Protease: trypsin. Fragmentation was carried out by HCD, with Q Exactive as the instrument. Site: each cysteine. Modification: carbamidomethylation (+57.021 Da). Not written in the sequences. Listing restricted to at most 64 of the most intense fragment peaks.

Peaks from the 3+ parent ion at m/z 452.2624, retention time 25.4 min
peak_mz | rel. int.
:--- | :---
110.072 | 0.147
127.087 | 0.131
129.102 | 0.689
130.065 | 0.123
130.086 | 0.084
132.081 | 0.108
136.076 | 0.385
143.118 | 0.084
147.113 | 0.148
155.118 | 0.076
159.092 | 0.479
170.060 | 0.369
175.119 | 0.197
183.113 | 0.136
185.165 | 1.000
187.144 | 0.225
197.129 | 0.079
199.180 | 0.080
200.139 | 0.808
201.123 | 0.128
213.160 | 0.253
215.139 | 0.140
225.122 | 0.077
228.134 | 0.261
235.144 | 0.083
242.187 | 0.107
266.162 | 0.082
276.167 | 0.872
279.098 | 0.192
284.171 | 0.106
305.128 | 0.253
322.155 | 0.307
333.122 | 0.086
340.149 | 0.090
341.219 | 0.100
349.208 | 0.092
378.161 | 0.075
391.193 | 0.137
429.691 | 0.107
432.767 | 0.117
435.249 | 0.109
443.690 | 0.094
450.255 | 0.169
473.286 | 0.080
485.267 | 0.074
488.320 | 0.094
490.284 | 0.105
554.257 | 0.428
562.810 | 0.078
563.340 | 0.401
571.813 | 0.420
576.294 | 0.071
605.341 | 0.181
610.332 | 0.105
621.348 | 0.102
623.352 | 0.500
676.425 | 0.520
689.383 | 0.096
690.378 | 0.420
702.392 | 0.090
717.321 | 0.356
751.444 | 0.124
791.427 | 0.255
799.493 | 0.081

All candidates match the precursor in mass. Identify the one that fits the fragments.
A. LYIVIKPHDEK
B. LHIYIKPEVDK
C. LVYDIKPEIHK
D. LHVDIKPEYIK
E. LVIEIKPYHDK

C, peptide LVYDIKPEIHK. Tally of matched b and y ions: 2 for A, 2 for B, 9 for C, 2 for D and 4 for E.

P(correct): 99%
Peak identities: immonium H = 110.072, y1-H2O = 129.102, y1-NH3 = 130.086, immonium Y = 136.076, y1 = 147.113, a2 = 185.165, b2 = 213.160, y2-H2O = 266.162, y2 = 284.171, y7++ = 432.767, y8++ = 490.284, y9-H2O++ = 562.810, y9++ = 571.813, y5-H2O = 605.341, y10++ = 621.348, y5 = 623.352, y6 = 751.444
Apparently also in the isolation window: NLIITTTK [z=2] - b2 = 228.134, b3 = 341.219, y3 = 349.208, y4 = 450.255, y5 = 563.340, y6 = 676.425